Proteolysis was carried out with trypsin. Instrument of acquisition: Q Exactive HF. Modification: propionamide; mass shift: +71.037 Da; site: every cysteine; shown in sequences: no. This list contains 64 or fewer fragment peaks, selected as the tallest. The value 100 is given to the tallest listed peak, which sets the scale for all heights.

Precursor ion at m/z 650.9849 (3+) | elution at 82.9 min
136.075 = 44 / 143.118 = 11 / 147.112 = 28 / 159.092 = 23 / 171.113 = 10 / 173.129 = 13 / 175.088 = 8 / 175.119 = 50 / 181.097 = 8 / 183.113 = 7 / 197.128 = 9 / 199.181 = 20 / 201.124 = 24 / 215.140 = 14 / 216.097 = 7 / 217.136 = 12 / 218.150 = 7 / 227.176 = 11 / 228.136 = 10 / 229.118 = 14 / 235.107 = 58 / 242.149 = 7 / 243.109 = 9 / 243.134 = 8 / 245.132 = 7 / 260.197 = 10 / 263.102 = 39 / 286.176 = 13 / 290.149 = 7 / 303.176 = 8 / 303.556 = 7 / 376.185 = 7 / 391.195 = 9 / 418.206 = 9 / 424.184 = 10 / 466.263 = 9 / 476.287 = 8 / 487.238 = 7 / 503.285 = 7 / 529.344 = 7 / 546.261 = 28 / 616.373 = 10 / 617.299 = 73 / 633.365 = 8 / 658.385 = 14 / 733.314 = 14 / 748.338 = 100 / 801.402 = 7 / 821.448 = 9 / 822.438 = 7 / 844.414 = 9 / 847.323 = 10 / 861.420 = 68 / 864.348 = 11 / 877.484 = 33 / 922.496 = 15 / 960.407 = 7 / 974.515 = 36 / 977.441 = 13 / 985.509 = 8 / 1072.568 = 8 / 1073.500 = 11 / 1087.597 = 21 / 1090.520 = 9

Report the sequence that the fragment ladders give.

The precursor's neutral mass is 1949.933 Da, given m/z 650.9849 and charge 3+.

The y series goes from the C-terminus, and its starting value is water plus a proton (19.018):
y1 175.119: +156.101 = R
y2 290.149: +115.030 = D
y3 418.206: +128.057 = Q
y4 546.261: +128.055 = Q
y5 617.299: +71.038 = A
y6 748.338: +131.039 = M
y7 861.420: +113.082 = L/I
y8 974.515: +113.095 = L/I
y9 1087.597: +113.082 = L/I
Step from the final y ion to the whole peptide (MH+): 863.34 = an unresolved gap

b series, reading in from the N-terminus, initial value a proton (1.007):
b2 263.102: +262.095 = a gap that could be D + F, or M + M
b3 376.185: +113.083 = L/I
b(n) 733.314: +357.129 = an unresolved gap
b(n) 864.348: +131.034 = M
b(n) 977.441: +113.093 = L/I
b(n) 1090.520: +113.079 = L/I

That gives [262.095 Da]L[357.129 Da]MLLLMAQQDR; these steps do not settle the rest. Any L could be I.

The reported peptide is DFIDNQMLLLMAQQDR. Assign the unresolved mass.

DF accounts for the 262.095 gap (calc. 262.095).
DNQ accounts for the 357.129 gap (calc. 357.128).
Whole peptide: calculated 1949.934 Da, measured 1949.933.

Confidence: 99%
Peaks accounted for: y1 175.119, internal LL-CO 199.181, internal ID-CO 201.124, internal ML-CO 217.136, internal LL 227.176, internal ID 229.118, a2 235.107, internal NQ 243.109, internal ML 245.132, b2 263.102, y2 290.149, b3 376.185, y3 418.206, y4 546.261, y5 617.299, b6 733.314, y6 748.338, b7-NH3 847.323, y7 861.420, b7 864.348, b8-NH3 960.407, y8 974.515, b8 977.441, b9-NH3 1073.500, y9 1087.597, b9 1090.520